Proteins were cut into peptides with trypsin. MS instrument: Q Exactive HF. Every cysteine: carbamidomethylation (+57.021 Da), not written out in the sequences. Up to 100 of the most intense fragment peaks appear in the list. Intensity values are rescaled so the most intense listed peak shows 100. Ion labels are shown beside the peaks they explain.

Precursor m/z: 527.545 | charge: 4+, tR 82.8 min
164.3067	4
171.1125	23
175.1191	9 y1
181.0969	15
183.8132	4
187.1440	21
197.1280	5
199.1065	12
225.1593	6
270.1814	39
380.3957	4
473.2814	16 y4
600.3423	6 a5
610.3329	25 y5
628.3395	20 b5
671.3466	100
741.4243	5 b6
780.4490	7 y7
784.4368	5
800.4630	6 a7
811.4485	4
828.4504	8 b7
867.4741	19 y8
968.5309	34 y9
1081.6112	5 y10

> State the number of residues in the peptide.
Residues: 19.

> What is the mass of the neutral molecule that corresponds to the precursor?
2106.151 Da, from (m/z − 1.00728) × 4.

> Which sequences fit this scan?
* LREQTLSPTITSGLHNIAR | 99%

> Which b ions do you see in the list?
b5, b6 and b7.

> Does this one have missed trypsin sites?
Yes; the enzyme missed 1, after R2.

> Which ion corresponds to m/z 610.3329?
m/z 610.3329 represents y5, namely the last 5 residues (HNIAR), charge 1+.

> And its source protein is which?
Protein transport protein Sec31A (SEC31A, O94979), residues 1157 to 1175.